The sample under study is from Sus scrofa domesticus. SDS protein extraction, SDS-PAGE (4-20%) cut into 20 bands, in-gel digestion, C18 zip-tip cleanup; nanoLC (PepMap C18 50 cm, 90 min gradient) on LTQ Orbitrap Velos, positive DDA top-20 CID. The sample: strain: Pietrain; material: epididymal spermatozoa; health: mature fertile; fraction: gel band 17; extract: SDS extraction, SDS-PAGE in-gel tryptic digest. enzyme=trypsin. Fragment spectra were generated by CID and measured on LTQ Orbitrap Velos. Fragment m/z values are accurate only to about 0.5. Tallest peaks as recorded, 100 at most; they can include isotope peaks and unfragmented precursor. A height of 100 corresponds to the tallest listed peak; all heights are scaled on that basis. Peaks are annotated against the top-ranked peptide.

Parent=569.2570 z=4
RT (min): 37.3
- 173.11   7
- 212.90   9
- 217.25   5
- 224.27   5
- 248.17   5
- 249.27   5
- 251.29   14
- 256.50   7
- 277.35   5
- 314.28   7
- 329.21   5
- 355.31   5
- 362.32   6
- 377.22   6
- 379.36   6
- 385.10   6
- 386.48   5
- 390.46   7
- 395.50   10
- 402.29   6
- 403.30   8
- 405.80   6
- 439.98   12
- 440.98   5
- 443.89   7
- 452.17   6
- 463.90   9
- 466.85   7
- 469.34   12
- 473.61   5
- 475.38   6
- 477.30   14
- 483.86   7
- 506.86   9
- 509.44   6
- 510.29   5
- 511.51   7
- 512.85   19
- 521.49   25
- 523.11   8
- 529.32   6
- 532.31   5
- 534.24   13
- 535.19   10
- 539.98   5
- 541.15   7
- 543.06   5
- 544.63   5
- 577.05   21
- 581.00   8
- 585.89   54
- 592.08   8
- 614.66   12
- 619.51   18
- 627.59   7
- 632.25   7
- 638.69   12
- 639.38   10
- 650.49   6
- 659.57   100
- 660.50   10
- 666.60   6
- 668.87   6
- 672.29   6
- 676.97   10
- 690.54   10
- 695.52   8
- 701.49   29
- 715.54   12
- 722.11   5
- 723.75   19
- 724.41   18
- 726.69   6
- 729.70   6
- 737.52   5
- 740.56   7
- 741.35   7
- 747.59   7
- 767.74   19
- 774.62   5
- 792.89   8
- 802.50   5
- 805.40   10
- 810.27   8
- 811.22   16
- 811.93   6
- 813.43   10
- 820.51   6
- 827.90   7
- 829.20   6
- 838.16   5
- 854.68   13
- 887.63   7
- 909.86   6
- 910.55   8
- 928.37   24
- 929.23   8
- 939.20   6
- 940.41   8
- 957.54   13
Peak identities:
y8^2	463.90
y9^2 +D	521.49
y10^2 +E	585.89
y11^2 +F	659.57
y12^2 +E	723.75
y13^2 +S	767.74
y14^2 +S	811.22
y15^2 +S	854.68
y16^2 +F	928.37
y18^3 +SC[Carbamidomethyl]	701.49
b2 +TA	173.11
b9	957.54
Likeliest peptide: TASC[Carbamidomethyl]FSSSEFEDVNSHVSKR
How sure: 0.99
PTMs: carbamidomethylation on C4; Calculated monoisotopic mass: 2273.0019 Da; Precursor error: -1.3 ppm; Matched intensity: 32%; Cleavages seen: 10 of 19; From protein: Testis expressed 48 (TEX48, A0A8D0RZV3); Protein positions: 75-94; Precursor neutral mass: 2272.999 Da